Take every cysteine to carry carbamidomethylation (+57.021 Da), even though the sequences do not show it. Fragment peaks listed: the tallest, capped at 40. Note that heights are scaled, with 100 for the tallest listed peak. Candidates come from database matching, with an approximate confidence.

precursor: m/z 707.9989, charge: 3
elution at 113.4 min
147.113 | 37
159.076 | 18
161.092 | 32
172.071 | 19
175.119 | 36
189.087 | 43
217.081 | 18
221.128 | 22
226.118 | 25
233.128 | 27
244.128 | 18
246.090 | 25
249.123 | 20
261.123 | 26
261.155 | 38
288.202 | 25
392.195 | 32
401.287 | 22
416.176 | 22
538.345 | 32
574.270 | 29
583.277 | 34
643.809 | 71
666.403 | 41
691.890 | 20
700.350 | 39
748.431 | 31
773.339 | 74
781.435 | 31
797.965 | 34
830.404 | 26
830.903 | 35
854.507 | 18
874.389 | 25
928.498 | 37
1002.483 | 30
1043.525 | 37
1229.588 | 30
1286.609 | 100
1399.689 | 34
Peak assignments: y1 +R = 175.119; y2 +L = 288.202; y3 +L = 401.287; y4 +H = 538.345; y5 +Q = 666.403; y6 +D = 781.435; y7 +F = 928.498; y8 +D = 1043.525; y10 +GE = 1229.588; y11 +G = 1286.609; y11++ = 643.809; y12 +L = 1399.689; y12++ = 700.350; b2 +ST = 189.087; a2 = 161.092; internal-NG = 172.071; internal-DT = 217.081; internal-TF-CO = 221.128; internal-TF = 249.123
Rank 1: STNGDTFLGGEDFDQHLLR (confidence 99%)
Modifications: none; Chemical formula: C91H136N26O33; Error: -0.7 ppm; Stretches of unproven order: S1-T2, N3-F7, G10-E11
Another precursor seems to contribute: SADDRLDTKYPYVCHAELNAIMNK [z=4] - y1 = 147.113; b2 = 159.076; y2 = 261.155; y3 = 392.195; b7 = 773.339; b8 = 874.389; b9 = 1002.483

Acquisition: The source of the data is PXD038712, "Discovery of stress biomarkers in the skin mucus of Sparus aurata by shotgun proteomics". Sample source (organism): Sparus aurata. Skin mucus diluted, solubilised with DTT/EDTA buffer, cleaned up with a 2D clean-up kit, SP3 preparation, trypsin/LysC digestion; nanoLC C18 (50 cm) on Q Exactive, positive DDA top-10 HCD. Experimental condition: material: skin mucus; treatment: repeated net-handling. The protease used was trypsin. Which instrument? Q Exactive.